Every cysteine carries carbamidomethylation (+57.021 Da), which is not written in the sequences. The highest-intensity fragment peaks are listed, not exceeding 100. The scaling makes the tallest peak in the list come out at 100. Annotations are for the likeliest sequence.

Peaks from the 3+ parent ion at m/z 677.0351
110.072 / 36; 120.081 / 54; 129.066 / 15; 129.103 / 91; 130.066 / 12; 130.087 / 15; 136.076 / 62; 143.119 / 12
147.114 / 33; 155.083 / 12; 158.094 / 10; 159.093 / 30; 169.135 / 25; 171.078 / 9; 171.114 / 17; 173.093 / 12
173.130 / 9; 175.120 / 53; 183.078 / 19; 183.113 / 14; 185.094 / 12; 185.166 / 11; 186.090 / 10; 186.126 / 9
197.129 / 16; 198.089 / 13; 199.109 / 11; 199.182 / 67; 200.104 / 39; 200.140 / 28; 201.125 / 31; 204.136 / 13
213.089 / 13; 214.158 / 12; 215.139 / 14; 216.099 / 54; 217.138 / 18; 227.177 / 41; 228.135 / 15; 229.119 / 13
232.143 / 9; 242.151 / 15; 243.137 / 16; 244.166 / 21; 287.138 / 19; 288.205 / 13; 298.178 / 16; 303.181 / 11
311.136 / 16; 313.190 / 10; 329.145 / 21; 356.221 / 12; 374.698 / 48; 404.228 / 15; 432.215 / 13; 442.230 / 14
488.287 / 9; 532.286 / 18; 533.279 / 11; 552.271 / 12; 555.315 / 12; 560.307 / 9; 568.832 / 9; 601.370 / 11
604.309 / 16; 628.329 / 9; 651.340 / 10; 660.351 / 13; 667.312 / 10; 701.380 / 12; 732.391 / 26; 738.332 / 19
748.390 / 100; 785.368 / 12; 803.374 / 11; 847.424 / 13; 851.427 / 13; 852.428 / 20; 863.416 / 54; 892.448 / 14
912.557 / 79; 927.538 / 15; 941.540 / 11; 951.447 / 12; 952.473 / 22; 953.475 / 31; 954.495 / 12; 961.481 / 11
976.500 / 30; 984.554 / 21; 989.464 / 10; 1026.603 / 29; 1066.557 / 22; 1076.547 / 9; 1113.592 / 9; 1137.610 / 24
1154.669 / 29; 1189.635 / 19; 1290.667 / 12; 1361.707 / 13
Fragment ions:
m/z 748.390: y6
m/z 199.182: a2
m/z 863.416: y7
m/z 216.099: internal TGG
m/z 175.120: y1
m/z 374.698: y6^2+
m/z 227.177: b2
m/z 110.072: immonium H
m/z 976.500: y8
m/z 329.145: internal EAQ
m/z 1189.635: y11
m/z 287.138: internal ATGG
m/z 311.136: internal EAQ-H2O
m/z 442.230: internal LEAQ
m/z 432.215: y7^2+
m/z 1361.707: y13
m/z 198.089: internal TGG-H2O
m/z 555.315: b5
m/z 356.221: b3
m/z 1290.667: y12
m/z 552.271: y4
m/z 158.094: y1-NH3
m/z 313.190: internal AQI
m/z 651.340: y5
Peptide: LLEAQIATGGVIDPVH[Oxidation]SHR (prob. 35%); LLEAQIATGGVIDPVHSH[Oxidation]R (prob. 35%); another sequence or form (prob. 30%)
Positional isomers that this scan does not fully resolve.
Observed mass: 2028.083 Da

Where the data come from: The sample under study is from Homo sapiens. Sample details: material: integrin adhesion complexes from keratinocytes; time: 72 h culture; extract: DTBP-crosslinked integrin adhesion complex isolation, in-gel trypsin digestion. The protein sample was treated with trypsin for digestion. Instrument | Q Exactive HF.